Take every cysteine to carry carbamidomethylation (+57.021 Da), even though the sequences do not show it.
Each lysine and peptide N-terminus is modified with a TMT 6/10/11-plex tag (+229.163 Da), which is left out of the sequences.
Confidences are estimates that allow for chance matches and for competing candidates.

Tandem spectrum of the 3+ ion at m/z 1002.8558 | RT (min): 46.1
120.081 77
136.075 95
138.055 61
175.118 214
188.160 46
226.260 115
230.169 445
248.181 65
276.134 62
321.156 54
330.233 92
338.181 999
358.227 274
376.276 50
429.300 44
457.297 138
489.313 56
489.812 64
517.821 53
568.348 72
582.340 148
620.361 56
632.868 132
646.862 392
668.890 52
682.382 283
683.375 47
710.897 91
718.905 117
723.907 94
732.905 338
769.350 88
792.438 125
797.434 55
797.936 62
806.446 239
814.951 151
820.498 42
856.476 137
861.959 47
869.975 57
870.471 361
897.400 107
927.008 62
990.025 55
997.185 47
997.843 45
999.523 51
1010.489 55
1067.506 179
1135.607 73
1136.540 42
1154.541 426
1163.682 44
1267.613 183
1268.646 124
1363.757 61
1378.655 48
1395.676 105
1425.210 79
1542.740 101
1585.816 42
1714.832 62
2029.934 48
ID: QVYKGEEATFQISGLQTNTDYR (99%)
Monoisotopic mass: 3005.5500 Da
Precursor error: -1.5 ppm
Intensity explained: 78%
Bond coverage: 18 of 21
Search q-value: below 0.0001
Protein's organism: Homo sapiens
Observed mass: 3005.546 Da
Order not fixed by the main ion series: T17-D20
Fragment ions: 120.081 [immonium F] | 136.075 [immonium Y] | 175.118 [y1] | 230.169 [cleaved tag] | 276.134 [int(FQ)] | 321.156 [y2-NH3] | 330.233 [a1] | 338.181 [y2] | 358.227 [b1] | 429.300 [a2] | 457.297 [b2] | 489.313 [b4 2+] | 489.812 [b4 2+ isotope] | 517.821 [b5 2+] | 582.340 [b6 2+] | 620.361 [b3] | 646.862 [b7 2+] | 682.382 [b8 2+] | 723.907 [b9-H2O 2+] | 732.905 [b9 2+] | 769.350 [y6] | 797.434 [b10-H2O 2+] | 797.936 [b10-NH3 2+] | 806.446 [b10 2+] | 861.959 [b11-NH3 2+] | 870.471 [b11 2+] | 897.400 [y7] | 927.008 [b12 2+] | 990.025 [b14-H2O 2+] | 997.185 [precursor-NH3 3+] | 1010.489 [y8] | 1067.506 [y9] | 1136.540 [y10-H2O] | 1154.541 [y10] | 1163.682 [b6] | 1267.613 [y11] | 1363.757 [b8] | 1378.655 [y12-NH3] | 1395.676 [y12] | 1542.740 [y13] | 1714.832 [y15] | 2029.934 [y18]

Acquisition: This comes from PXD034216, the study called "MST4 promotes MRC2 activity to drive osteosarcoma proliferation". Sample species: Homo sapiens. Sample conditions: strain: SaOS-2; material: osteosarcoma cells; tmt mix: MST4 overexpression and empty vector control, three replicates each. Protease for the digest: trypsin. Measured on Orbitrap Fusion (HCD).